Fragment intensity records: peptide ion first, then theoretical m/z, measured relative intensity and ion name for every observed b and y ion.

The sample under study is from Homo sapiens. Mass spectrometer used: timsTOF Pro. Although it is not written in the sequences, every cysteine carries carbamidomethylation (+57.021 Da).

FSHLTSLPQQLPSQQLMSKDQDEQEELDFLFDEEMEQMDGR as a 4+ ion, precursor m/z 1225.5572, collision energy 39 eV
232.140	52	y2
347.167	60	y3
478.208	100	y4
485.251	33	b4
562.721	33	y9²⁺
570.296	85	b10²⁺
586.298	44	b5
606.266	66	y5
626.838	58	b11²⁺
693.769	60	y11²⁺
735.309	29	y6
786.414	45	b7
823.845	58	y13²⁺
866.349	77	y7
995.392	6	y8
1076.565	71	b19²⁺
1124.435	47	y9
1139.584	12	b10
1239.462	31	y10
1255.621	52	b22²⁺
1386.530	19	y11
1448.693	34	b25²⁺
1499.614	42	y12
1604.176	51	y26²⁺

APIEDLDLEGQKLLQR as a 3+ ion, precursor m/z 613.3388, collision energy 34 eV
282.181	87	b3
411.224	65	b4
416.262	55	y3
529.346	61	y4
542.827	70	y9²⁺
600.341	55	y10²⁺
656.883	58	y11²⁺
657.441	35	y5
714.396	17	y12²⁺
768.419	62	b14²⁺
778.918	70	y13²⁺
835.460	62	y14²⁺
842.521	100	y7
883.986	51	y15²⁺
971.563	57	y8

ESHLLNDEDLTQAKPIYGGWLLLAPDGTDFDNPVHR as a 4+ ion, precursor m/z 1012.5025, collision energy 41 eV
354.141	36	b3
467.225	37	b4
508.299	9	y4
580.309	23	b5
622.342	29	y5
685.310	49	y12²⁺
694.352	41	b6
720.829	33	y13²⁺
737.369	34	y6
1012.005	20	y18²⁺
1013.000	100	b18²⁺
1041.510	29	b19²⁺
1053.448	15	b9
1122.048	31	y20²⁺
1134.550	36	b20²⁺
1191.092	41	b21²⁺
1227.116	36	y22²⁺
1247.634	36	b22²⁺
1339.695	28	b24²⁺
1369.613	24	y12
1466.676	10	b13
1474.245	33	b27²⁺

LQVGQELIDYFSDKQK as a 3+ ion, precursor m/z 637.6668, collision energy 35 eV
242.150	73	b2
341.218	49	b3
403.266	26	y3
526.298	23	b5
572.288	100	y9²⁺
605.325	31	y5
655.341	42	b6
693.351	57	y11²⁺
752.394	34	y6
757.380	21	y12²⁺
785.891	30	y13²⁺
835.425	25	y14²⁺
915.457	44	y7
1030.484	38	y8
1143.568	7	y9
1256.652	23	y10
1385.695	6	y11

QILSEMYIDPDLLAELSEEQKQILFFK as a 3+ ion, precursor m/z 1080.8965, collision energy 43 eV
242.150	65	b2
355.234	70	b3
554.334	97	y4
571.309	74	b5
655.361	78	y10²⁺
702.349	60	b6
865.412	100	b7
978.496	68	b8
1132.096	46	y19²⁺
1270.170	61	y21²⁺
1400.212	46	y23²⁺
1400.720	34	b24²⁺

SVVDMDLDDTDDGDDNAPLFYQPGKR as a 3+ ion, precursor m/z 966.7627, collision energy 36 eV
401.203	39	b4
448.243	74	y7²⁺
457.288	49	y4
553.311	100	y9²⁺
585.347	41	y5
647.271	81	b6
760.355	32	b7
789.389	25	y14²⁺
846.902	49	y15²⁺
875.382	72	b8
954.940	72	y17²⁺
990.408	14	b9
1012.453	42	y18²⁺
1069.967	34	y19²⁺
1091.456	28	b10
1126.509	44	y20²⁺
1184.022	61	y21²⁺
1249.542	39	y22²⁺
1307.056	64	y23²⁺
1356.590	54	y24²⁺

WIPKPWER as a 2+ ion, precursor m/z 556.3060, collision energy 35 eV
300.171	70	b2
587.294	48	y4
715.389	33	y5
812.441	100	y6
925.525	62	y7

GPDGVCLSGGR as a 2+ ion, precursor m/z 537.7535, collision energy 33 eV
270.108	65	b3
376.194	46	y4
489.278	51	y5
649.309	58	y6
748.377	16	y7
805.398	100	y8
920.425	40	y9

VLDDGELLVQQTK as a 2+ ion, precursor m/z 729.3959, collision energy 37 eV
213.160	94	b2
328.187	48	b3
376.219	80	y3
443.214	53	b4
500.235	52	b5
504.278	74	y4
603.346	100	y5
629.278	89	b6
716.430	61	y6
742.362	32	b7
829.514	52	y7
855.446	74	b8
954.514	24	b9
958.557	50	y8
1015.578	41	y9
1130.605	58	y10
1245.632	68	y11